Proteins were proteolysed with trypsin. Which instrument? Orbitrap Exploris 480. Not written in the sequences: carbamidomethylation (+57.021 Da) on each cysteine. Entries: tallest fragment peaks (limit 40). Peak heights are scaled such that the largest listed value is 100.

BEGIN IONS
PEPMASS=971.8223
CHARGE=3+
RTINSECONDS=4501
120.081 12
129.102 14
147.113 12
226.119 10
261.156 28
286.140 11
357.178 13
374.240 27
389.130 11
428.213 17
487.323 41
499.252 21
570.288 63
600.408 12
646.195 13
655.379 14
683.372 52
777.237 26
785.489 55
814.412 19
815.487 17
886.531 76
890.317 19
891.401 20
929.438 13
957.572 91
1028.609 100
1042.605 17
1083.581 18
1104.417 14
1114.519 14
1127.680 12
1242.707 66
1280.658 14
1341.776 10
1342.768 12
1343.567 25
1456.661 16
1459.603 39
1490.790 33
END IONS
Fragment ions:
147.113,y1 +K
261.156,y2 +N
374.240,y3 +L
487.323,y4 +L
600.408,y5 +I
785.489,y7 +GQ
886.531,y8 +T
957.572,y9 +A
1028.609,y10 +A
1127.680,y11 +V
1242.707,y12 +D
1341.776,y13 +V
428.213,b5
499.252,b6 +A
570.288,b7 +A
683.372,b8 +I
814.412,b9 +M
929.438,b10 +D
1114.519,b12 +AN
1459.603,b15 +DDD
129.102,y1-H2O
655.379,a8
286.140,internal GLD
357.178,internal AGLD
1342.768,y13 M+1
Putative IDs:
* AAGLDAAIMDANDDDLVDVAATGQILLNK (confidence 0.99)
PTMs: none
Chemical formula: C123H205N33O46S
Theoretical neutral mass: 2912.4437 Da
Precursor error: +0.5 ppm
Explained intensity: 76%
Bonds covered: 20 of 28
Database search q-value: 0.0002
Residues whose order the peaks leave open: A1-D5, A11-N12, G23-Q24